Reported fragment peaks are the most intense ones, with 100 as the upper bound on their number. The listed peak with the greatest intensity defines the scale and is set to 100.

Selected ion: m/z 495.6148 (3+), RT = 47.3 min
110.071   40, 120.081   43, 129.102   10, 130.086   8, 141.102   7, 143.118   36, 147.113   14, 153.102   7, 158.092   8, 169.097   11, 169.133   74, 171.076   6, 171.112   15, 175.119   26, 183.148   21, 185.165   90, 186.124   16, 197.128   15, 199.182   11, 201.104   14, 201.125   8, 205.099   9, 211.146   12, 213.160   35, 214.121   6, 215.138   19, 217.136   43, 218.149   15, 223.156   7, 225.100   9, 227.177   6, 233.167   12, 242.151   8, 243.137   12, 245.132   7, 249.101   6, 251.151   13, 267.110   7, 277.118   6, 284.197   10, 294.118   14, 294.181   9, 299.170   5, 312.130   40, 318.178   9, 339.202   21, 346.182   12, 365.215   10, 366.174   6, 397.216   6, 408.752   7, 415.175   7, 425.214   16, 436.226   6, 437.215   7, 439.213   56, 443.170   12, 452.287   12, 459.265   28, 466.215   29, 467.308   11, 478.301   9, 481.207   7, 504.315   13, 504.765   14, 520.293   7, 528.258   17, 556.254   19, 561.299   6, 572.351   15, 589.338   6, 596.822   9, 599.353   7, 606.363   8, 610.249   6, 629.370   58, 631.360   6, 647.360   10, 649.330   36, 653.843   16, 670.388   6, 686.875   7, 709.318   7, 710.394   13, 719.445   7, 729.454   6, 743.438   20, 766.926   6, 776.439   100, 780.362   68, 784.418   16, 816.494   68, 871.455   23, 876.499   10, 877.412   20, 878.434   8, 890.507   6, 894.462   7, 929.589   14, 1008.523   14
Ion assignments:
* 147.113 = y1 +K
* 218.149 = y2 +A
* 365.215 = y3 +F
* 478.301 = y4 +L
* 606.363 = y5 +Q
* 719.445 = y6 +I
* 816.494 = y7 +P
* 408.752 = y7²⁺
* 929.589 = y8 +L
* 245.132 = b2 +LM
* 556.254 = b5 +SSH
* 129.102 = y1-H2O
* 130.086 = y1-NH3
* 201.125 = y2-NH3
* 589.338 = y5-NH3
* 217.136 = a2
* 528.258 = a5
* 110.071 = imm. H
* 120.081 = imm. F
Best match: LMSSHLPIQLFAK - 99%
Calculated monoisotopic mass: 1483.8221 Da
Precursor mass error: +0.3 ppm
Intensity explained: 20%
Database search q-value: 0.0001
From protein: Sulfotransferase (SULT2B1, A1A4N6)
Protein's organism: Bos taurus
Observed mass: 1483.823 Da

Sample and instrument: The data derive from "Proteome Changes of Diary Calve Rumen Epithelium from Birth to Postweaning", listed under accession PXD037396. Organism of origin: Bos taurus. The sample: strain: Holstein; material: rumen epithelium. The protease here was trypsin. The mass spectrometer used was Q Exactive HF, with HCD as the fragmentation method.